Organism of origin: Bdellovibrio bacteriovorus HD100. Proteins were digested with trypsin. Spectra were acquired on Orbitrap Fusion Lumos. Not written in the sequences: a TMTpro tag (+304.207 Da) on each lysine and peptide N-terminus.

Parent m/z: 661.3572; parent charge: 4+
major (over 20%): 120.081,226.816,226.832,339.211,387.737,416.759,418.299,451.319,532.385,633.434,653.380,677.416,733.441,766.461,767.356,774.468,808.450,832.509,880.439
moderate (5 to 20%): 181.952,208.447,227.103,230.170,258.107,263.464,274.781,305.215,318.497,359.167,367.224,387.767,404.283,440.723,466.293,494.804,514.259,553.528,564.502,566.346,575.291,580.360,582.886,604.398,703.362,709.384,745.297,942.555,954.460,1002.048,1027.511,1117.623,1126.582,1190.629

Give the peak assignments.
{"y4(2+)": 387.737, "y1": 451.319, "b5": 880.439, "y3": 677.416, "y4": 774.468, "b4": 767.356, "Imm-F": 120.081, "y12(2+)": 808.450, "y3(2+)": 339.211, "whole tag": 305.215, "b6": 1027.511, "y6": 942.555, "b7": 1126.582, "internal EQ": 258.107, "y2": 580.360, "b4-64": 703.362, "internal PE": 227.103}

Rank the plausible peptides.
M(ox)GEEIFVAEQFVPAPPEK
Estimated confidence: 0.99